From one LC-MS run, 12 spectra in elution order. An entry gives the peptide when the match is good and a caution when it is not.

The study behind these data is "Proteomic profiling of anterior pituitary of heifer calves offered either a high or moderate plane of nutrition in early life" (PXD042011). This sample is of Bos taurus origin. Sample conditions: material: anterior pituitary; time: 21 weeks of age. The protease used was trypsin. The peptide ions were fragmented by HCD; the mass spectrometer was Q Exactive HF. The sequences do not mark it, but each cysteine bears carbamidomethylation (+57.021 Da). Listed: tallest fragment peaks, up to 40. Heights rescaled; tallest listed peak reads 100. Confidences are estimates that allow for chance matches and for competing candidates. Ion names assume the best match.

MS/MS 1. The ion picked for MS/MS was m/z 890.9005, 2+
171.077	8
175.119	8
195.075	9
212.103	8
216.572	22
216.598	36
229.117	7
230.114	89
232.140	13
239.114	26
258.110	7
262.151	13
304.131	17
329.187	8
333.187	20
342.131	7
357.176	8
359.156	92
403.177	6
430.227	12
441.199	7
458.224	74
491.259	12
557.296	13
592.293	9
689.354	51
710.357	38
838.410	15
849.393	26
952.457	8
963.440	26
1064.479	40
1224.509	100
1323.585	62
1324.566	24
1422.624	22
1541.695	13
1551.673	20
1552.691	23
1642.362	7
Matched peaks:
175.12,y1
212.10,b2-H2O
229.12,internal EV
230.11,b2
232.14,y2
258.11,internal QE
333.19,y3
342.13,b3-NH3
357.18,internal QEV
359.16,b3
430.23,a4
441.20,b4-NH3
458.22,b4
491.26,y5
557.30,b5
689.35,y7
849.39,y8
963.44,y9
1064.48,y10
1224.51,y11
1323.59,y12
1422.62,y13
1551.67,y14
Peptide call: TQEVVCTNCPTGTTGR (confident, 99%)
Modifications: only the fixed ones
Elemental formula: C69H117N23O28S2
Calculated mass: 1779.7880 Da
Taxon: Bos taurus

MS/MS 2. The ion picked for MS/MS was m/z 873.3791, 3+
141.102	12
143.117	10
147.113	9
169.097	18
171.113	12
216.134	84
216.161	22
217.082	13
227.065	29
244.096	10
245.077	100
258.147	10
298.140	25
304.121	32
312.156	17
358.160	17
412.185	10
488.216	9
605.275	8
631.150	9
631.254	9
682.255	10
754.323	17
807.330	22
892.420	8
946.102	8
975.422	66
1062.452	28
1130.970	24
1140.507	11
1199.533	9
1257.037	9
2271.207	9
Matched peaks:
141.10,internal PA-CO
147.11,y1
169.10,internal PA
217.08,a2
227.07,b2-H2O
245.08,b2
258.15,y2-H2O
298.14,internal PAE
358.16,b3
488.22,y9^2
605.28,y5
754.32,y21^3
807.33,y7
975.42,y9
1062.45,y10
1130.97,y21^2
Peptide call: EDLPAENGETKNEESPASDEAEEK (probable, 90%)
Modifications: none
Elemental formula: C105H164N28O50
Calculated mass: 2617.1151 Da
Taxon: Bos taurus

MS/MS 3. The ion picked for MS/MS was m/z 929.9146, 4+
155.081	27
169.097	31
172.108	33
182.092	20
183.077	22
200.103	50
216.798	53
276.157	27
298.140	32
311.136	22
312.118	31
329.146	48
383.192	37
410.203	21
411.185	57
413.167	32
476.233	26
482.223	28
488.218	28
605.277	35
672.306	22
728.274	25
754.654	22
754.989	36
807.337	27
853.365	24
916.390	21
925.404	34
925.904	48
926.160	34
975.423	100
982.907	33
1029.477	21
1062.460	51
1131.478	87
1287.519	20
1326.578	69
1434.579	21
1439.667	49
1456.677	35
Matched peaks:
169.10,internal PA
172.11,a2
182.09,b2-H2O
183.08,b2-NH3
200.10,b2
276.16,y2
298.14,internal PAE
311.14,b3-H2O
312.12,b3-NH3
329.15,b3
410.20,b4-H2O
411.19,b4-NH3
476.23,y4
482.22,b5-NH3
488.22,y9^2
605.28,y5
672.31,b12^2
807.34,y7
853.37,b8-NH3
916.39,y17-H2O^2
925.40,y17^2
925.90,y17^2+i
975.42,y9
1062.46,y10
1326.58,b12-NH3
1434.58,y13
1439.67,b13-NH3
1456.68,b13
Peptide call: QAEVANQETKEDLPAENGETKNEESPASDEAEEK (probable, 90%)
Modifications: none
Elemental formula: C150H238N42O68
Calculated mass: 3715.6457 Da
Taxon: Bos taurus

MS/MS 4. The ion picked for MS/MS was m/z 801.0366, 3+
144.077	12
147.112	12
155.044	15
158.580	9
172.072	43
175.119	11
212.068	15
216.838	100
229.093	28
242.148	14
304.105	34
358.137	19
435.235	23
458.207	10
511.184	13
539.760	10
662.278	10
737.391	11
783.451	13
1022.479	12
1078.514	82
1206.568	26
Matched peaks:
144.08,a2
155.04,b2-NH3
172.07,b2
175.12,y1
212.07,b3-NH3
229.09,b3
242.15,internal IQ
358.14,b4
435.24,y3
511.18,internal SEMY
539.76,y9^2
737.39,y6
1022.48,y17^2
1078.51,y9
1206.57,y10
Peptide call: NGGETSEMYLIQPEDSSKPYR (probable, 90%)
Modifications: none
Elemental formula: C102H157N27O38S
Calculated mass: 2400.0904 Da
Taxon: Bos taurus

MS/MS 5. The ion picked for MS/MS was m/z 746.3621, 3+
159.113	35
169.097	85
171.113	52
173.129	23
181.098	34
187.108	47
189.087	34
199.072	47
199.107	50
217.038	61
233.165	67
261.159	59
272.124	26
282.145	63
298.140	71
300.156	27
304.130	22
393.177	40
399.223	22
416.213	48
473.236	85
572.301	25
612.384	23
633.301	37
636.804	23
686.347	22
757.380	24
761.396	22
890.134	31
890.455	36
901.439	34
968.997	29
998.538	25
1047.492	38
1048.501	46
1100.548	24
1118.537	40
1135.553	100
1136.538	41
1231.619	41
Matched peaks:
187.11,y2-NH3
189.09,b2
261.16,y3
272.12,b3-H2O
761.40,y7
890.46,y8-H2O
Peptide call: TSTIQEGKEPEEFWNSLGGK (possible, 60%)

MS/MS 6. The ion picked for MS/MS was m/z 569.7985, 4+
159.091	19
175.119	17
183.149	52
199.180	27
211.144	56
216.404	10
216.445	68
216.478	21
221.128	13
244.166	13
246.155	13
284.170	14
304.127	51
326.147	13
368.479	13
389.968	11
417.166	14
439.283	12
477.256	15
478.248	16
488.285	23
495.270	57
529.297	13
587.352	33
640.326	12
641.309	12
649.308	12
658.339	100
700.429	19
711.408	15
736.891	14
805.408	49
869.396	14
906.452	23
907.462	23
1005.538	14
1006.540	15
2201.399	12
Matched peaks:
284.17,y2
477.26,y4-H2O
478.25,y4-NH3
495.27,y4
529.30,b5
640.33,b6-H2O
641.31,b6-NH3
658.34,b6
805.41,b7
906.45,y7
907.46,y7+i
Peptide call: KLGTEEFPLINQTFYPNHK (probable, 90%)
Modifications: none
Elemental formula: C106H158N26O30
Calculated mass: 2275.1637 Da
Taxon: Bos taurus
Probable co-eluting peptide: LLAEHEVNVLVLEAR [z=3] - y1 175.12, y2 246.16, y4 488.29, y5 587.35, y6 700.43, b9 1005.54

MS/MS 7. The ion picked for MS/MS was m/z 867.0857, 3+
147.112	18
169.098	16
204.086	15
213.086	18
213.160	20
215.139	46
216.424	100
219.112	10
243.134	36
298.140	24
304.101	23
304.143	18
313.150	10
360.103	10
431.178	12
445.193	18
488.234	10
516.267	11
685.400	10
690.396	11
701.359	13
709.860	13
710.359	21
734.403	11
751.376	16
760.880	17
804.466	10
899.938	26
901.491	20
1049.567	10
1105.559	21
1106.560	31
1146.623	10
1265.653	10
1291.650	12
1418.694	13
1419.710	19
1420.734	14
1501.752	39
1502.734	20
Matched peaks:
147.11,y1
215.14,a2
243.13,b2
298.14,internal EPA
431.18,internal ESDV
445.19,b4
690.40,y6
751.38,y13^2
899.94,y16^2
901.49,y8-NH3
1146.62,y10
1501.75,y13
Peptide call: IESDVQEPAEPEEDLDIMLGNKK (probable, 90%)
Modifications: none
Elemental formula: C110H179N27O43S
Calculated mass: 2598.2371 Da
Taxon: Bos taurus

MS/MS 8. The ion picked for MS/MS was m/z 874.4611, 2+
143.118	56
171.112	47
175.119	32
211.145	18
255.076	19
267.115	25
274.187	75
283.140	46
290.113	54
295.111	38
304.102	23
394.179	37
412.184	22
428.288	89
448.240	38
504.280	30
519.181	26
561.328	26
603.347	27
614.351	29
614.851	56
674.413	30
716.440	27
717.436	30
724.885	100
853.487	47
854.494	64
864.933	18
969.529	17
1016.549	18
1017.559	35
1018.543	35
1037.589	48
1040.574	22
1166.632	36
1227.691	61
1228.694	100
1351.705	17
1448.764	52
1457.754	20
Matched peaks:
143.12,a2
171.11,b2
283.14,internal PGQ
412.18,internal EPGQ
448.24,y4
561.33,y5
674.41,y6
724.89,y13^2
1037.59,y9
1166.63,y10
1351.71,y12
1448.76,y13
Peptide call: GLEPGQEYSILLTAEK (confident, 99%)
Modifications: none
Elemental formula: C78H126N18O27
Calculated mass: 1746.9040 Da
Taxon: Bos taurus

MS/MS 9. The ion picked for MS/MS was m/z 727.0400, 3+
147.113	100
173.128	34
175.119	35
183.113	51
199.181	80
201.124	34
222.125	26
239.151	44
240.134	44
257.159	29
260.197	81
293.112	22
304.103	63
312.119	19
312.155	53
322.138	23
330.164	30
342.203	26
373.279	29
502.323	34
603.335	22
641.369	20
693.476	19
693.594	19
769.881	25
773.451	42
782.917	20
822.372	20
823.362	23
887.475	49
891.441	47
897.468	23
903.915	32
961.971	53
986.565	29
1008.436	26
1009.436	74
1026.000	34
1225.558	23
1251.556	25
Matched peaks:
147.11,y1
239.15,b2-H2O
240.13,b2-NH3
257.16,b2
260.20,y2
373.28,y3
502.32,y4
641.37,b6
769.88,y12^2
897.47,y15^2
903.92,b15^2
961.97,y16^2
1026.00,y17^2
Peptide call: KQEAAIMDYNRDIEEILK (probable, 90%)
Modifications: none
Elemental formula: C94H155N25O32S
Calculated mass: 2178.0991 Da
Taxon: Bos taurus

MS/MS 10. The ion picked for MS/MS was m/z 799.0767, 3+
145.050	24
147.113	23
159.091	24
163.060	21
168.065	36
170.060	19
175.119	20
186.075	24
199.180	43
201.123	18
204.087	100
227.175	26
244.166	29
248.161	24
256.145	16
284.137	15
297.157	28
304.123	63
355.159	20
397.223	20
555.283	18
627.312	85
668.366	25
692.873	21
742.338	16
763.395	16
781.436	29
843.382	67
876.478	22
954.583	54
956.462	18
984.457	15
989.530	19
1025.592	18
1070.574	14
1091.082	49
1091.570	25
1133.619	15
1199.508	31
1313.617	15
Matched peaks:
147.11,y1
199.18,a2
227.18,b2
244.17,y2
297.16,internal PAQ
355.16,internal PEQ
627.31,y6
668.37,b6
742.34,y7
781.44,b7
843.38,y8
956.46,y9
984.46,y19-NH3^2
Peptide call: LISPEQLPAQFGGTLTDPDGNPK (probable, 90%)
Modifications: none
Elemental formula: C106H167N27O36
Calculated mass: 2394.2067 Da
Taxon: Bos taurus

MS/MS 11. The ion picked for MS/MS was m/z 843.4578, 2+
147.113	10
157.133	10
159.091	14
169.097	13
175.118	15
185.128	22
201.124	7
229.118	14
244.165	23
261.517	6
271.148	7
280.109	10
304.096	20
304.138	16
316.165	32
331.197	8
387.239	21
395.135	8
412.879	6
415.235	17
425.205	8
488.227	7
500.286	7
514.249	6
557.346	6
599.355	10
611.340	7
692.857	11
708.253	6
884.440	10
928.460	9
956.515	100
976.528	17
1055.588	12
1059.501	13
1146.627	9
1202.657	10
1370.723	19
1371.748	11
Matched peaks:
157.13,a2
175.12,y1
185.13,b2
316.17,b3
415.24,internal PAFV
956.52,y8
1055.59,y9
1202.66,y10
1370.72,y12
Peptide call: IAMPAFVPTQQDVLR (probable, 90%)
Modifications: none
Elemental formula: C76H124N20O21S
Calculated mass: 1684.8971 Da
Taxon: Bos taurus

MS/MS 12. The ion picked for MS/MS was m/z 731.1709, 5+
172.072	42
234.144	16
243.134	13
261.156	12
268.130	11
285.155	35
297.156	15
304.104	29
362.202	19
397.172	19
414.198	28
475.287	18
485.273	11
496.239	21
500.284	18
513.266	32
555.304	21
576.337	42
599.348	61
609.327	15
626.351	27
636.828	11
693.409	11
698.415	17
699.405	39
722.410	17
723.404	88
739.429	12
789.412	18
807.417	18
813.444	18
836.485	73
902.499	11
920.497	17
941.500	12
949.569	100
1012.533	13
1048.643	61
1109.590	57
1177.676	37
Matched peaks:
268.13,b3-NH3
285.16,b3
500.28,y4
599.35,y5
698.42,y6
Peptide call: NVAGHYISPFHDIPLKVDSEENVFNMVVEVPR (possible, 60%)
Probable co-eluting peptide: GNLEVLLFTIQSK [z=2] - b2 172.07, y2 234.14, y3 362.20, b4 414.20, y4 475.29, b5 513.27, y5 576.34, b6 626.35, y6 723.40, y7 836.49, y8 949.57, y9 1048.64, y10 1177.68